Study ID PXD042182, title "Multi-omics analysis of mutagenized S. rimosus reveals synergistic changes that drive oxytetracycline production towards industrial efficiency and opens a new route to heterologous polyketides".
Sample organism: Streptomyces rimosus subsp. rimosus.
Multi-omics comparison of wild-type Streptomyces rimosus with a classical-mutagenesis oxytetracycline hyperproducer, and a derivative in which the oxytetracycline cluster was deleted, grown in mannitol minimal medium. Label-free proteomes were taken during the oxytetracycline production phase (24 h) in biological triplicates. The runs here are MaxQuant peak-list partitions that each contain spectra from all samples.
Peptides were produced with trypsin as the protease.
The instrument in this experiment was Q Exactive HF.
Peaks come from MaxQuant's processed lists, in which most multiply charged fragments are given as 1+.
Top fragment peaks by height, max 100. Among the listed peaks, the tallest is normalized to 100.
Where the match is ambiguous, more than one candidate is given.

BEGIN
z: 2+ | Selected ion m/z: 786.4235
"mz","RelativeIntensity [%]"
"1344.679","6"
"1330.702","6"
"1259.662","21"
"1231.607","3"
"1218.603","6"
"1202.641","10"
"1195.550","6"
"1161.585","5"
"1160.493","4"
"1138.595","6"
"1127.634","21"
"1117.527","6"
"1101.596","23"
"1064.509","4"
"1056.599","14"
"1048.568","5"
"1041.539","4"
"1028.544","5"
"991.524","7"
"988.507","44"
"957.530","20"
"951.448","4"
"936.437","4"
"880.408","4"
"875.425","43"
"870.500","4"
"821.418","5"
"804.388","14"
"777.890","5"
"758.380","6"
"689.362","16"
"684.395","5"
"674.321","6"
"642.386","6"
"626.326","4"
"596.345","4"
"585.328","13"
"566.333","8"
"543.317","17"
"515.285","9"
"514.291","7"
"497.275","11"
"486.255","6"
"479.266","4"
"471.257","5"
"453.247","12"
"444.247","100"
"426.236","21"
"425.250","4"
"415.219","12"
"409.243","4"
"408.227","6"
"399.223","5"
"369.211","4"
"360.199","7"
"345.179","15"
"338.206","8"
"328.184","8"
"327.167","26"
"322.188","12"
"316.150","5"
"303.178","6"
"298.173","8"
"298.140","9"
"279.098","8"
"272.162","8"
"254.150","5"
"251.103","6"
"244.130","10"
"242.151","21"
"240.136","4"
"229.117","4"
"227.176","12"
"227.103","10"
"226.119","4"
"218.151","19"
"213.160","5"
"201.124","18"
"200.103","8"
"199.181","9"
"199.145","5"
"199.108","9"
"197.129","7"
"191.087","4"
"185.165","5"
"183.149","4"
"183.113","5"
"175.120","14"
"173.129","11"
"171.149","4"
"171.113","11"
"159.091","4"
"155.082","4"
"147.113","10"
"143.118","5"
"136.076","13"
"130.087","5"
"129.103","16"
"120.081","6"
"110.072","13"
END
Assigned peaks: {"143.12": "a2", "171.11": "b2", "175.12": "y1", "200.10": "int. GAA", "242.15": "b3", "254.15": "int. GTL-H2O", "272.16": "int. GTL", "298.14": "int. DTV-H2O", "316.15": "int. DTV", "360.20": "y4", "453.25": "b6-H2O", "471.26": "b6", "566.33": "b7-H2O", "689.36": "y7", "804.39": "y8", "875.43": "y9", "988.51": "y10", "1101.60": "y11", "1202.64": "y12", "1259.66": "y13", "1330.70": "y14"}
Best match: IGAAGTLIADTVEAGGR
Match probability: 99%
Not ruled out: n/a
Modified residues: none; Mass error: +0.6 ppm; Bonds covered: 11 of 16; Protein: UPF0309 protein SRIMR7_15810 (SRIMR7_15810, A0ABY3Z008); Protein's organism: Streptomyces rimosus; Neutral mass: 1570.832 Da